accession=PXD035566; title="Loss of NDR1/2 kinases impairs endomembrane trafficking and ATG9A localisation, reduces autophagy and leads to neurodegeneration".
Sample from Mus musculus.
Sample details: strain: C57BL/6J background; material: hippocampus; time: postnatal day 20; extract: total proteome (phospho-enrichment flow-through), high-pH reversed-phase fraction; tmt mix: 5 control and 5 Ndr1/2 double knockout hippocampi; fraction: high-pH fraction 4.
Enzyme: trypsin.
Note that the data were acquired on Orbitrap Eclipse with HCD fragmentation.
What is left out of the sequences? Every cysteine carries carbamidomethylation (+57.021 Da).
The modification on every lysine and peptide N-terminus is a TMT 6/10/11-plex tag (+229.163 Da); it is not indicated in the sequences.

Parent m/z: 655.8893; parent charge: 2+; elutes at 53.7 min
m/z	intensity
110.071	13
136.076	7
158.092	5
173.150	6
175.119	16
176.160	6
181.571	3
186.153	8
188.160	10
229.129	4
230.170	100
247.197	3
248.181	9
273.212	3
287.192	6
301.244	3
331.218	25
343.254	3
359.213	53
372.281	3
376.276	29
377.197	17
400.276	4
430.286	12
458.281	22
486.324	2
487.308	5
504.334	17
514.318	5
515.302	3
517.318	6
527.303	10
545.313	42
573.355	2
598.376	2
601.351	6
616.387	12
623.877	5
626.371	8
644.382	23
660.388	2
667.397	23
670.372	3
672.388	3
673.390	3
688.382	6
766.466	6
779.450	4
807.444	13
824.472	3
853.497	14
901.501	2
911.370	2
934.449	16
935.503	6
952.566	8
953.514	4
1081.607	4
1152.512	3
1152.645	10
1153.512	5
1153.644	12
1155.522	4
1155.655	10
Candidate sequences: {"EVSVYQK": "99%"}
Modifications: only the fixed ones
Error: -0.5 ppm
Backbone bonds with an ion: 6 of 6
Protein: 480-kDa ankyrinG (Ank3, W6PPR4)
Location: 2347-2353
Marked peaks: [(376.276, "y1"), (504.334, "y2"), (667.397, "y3"), (766.466, "y4"), (853.497, "y5"), (952.566, "y6"), (359.213, "b1"), (458.281, "b2"), (545.313, "b3"), (644.382, "b4"), (807.444, "b5"), (935.503, "b6"), (486.324, "y2-H2O"), (487.308, "y2-NH3"), (527.303, "b3-H2O"), (626.371, "b4-H2O"), (331.218, "a1"), (430.286, "a2"), (517.318, "a3"), (616.387, "a4"), (779.450, "a5"), (136.076, "immonium Y"), (230.170, "intact tag")]
Looks chimeric with: GLNSSMDMAR (2+), giving y1 175.119, y3 377.197, b2 400.276, b3 514.318, b4 601.351, b5 688.382, y8 911.370, b7 934.449